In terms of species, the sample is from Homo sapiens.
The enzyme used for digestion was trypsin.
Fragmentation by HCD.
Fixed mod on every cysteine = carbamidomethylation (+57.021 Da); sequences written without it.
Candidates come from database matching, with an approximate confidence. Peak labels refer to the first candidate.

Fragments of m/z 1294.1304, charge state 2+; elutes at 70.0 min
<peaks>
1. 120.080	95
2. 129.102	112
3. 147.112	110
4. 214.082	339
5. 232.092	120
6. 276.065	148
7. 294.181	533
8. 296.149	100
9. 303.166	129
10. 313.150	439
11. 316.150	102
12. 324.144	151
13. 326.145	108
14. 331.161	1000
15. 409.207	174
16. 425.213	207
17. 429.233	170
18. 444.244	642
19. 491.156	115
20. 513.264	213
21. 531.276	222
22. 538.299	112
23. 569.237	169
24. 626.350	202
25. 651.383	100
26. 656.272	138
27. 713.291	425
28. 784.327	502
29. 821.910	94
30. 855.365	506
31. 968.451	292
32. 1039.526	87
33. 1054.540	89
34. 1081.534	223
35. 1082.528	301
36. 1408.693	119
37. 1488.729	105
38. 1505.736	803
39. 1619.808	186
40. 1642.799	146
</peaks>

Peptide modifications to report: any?
Yes. Modification(s): carbamylation on the N-terminus.

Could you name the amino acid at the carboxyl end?
Residue: lysine (K).

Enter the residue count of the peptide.
A total of 23 residues.

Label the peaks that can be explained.
147.112 y1 +K, 294.181 y2 +F, 409.207 y3 +D, 569.237 y4 +C, 656.272 y5 +S, 713.291 y6 +G, 784.327 y7 +A, 855.365 y8 +A, 968.451 y9 +L, 1081.534 y10 +L, 1408.693 y13 +NNV, 1505.736 y14 +P, 1642.799 y15 +H, 821.910 y15++, 232.092 b2 +[+43.0058]-ST, 331.161 b3 +V, 444.244 b4 +L, 531.276 b5 +S, 1082.528 b9, 1619.808 b14, 129.102 y1-H2O, 214.082 b2-H2O, 313.150 b3-H2O, 513.264 b5-H2O, 626.350 b6-H2O, 1488.729 b13-H2O, 303.166 a3, 276.065 internal CD, 296.149 internal WH-CO, 316.150 internal SLD, 324.144 internal WH, 326.145 internal PNN, 425.213 internal PNNV, 429.233 internal LSLD, 538.299 internal PNNVL, 651.383 internal PNNVLL, 120.080 immonium F

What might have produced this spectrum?
[+43.0058]-STVLSLDWHPNNVLLAAGSCDFK
Assignment confidence: 99%

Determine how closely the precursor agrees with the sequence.
The calculated m/z comes out at 1294.1341, for an error of -2.9 ppm.